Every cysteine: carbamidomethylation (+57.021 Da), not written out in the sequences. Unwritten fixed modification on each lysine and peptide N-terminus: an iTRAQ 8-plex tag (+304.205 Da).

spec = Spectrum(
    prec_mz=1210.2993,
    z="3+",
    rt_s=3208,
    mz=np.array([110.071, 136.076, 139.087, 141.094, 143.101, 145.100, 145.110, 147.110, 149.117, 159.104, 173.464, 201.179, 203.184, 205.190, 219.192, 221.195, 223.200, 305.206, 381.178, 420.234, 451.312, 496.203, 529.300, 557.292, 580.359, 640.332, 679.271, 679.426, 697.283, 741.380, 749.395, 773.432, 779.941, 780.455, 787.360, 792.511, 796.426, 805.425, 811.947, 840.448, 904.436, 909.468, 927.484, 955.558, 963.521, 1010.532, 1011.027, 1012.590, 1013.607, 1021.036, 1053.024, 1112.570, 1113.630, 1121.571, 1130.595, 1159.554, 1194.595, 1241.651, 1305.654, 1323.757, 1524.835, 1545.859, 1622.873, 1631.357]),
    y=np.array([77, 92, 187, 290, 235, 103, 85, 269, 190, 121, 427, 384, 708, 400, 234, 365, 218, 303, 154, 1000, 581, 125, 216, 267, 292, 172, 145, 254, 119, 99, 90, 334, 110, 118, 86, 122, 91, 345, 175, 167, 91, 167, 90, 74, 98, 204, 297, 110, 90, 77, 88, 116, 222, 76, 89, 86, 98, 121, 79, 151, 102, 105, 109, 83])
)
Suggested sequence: DHM[Oxidation]TVSWKPPADDGGSPITGYLVEK (0.99)
Modifications: oxidation on M3
Molecular formula: C141[13C]21H254N39[15N]3O49S
Monoisotopic mass: 3627.9011 Da
Neutral mass: 3627.876 Da
Fragment ions: 110.071 immonium H | 136.076 immonium Y | 305.206 intact tag | 420.234 b_1 | 451.312 y_1 | 529.300 a_2 | 557.292 b_2 | 580.359 y_2 | 640.332 b_3-CH4SO | 679.426 y_3 | 787.360 b_4-H2O | 792.511 y_4 | 796.426 b_8-H2O++ | 805.425 b_8++ | 904.436 b_5 | 955.558 y_5 | 1010.532 y_17++ | 1011.027 y_17++ M+1 | 1012.590 y_6 | 1053.024 b_13++ | 1113.630 y_7 | 1159.554 b_7-H2O | 1323.757 y_9 | 1524.835 y_12 | 1622.873 y_13-NH3

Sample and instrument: Taxon: Sus scrofa domesticus. Experimental condition: run type: fraction series; strain: Duroc x Landrace x Large White crossbred; material: longissimus dorsi skeletal muscle; multiplexed diets: control (1.31% lysine), lysine deficiency (0.83% lysine), lysine rescue, pooled reference; fraction: 14. Proteins were subjected to digestion with trypsin. Fragmentation by HCD; spectra measured on Orbitrap Fusion.